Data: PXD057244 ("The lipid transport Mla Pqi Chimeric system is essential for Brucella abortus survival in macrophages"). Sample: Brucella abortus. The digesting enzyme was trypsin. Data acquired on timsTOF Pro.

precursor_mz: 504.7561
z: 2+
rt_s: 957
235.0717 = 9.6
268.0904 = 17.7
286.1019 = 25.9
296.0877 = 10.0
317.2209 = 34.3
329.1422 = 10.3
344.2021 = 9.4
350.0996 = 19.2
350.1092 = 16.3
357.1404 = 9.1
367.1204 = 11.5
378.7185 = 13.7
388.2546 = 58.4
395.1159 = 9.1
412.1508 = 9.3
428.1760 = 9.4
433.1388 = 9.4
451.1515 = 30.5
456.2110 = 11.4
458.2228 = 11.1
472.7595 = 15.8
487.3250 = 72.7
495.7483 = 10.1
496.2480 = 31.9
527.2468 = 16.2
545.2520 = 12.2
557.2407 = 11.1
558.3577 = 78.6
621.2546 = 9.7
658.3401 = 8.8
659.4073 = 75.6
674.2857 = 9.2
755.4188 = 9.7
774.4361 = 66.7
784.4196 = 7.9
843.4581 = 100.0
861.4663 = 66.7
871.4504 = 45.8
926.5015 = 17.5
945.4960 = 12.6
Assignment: M(ox)SDTAVALGK, probability 99%
Modified residues: oxidation on M1 | Calculated monoisotopic mass: 1007.4957 Da | Mass error: +1.9 ppm | Protein match: Glyceraldehyde-3-phosphate dehydrogenase (gap, Q57BF2) | Protein positions: 324-333 | Neutral mass: 1007.498 Da | Stretches of unproven order: L8-K10
Peaks accounted for: 235.0717 = b2, 286.1019 = b3-CH4SO, 317.2209 = y3, 350.0996 = b3, 378.7185 = y8-H2O(2+), 388.2546 = y4, 433.1388 = b4-H2O, 451.1515 = b4, 487.3250 = y5, 495.7483 = prec-H2O(2+), 496.2480 = prec-NH3(2+), 558.3577 = y6, 621.2546 = b6, 659.4073 = y7, 674.2857 = b7-H2O, 774.4361 = y8, 843.4581 = y9-H2O, 861.4663 = y9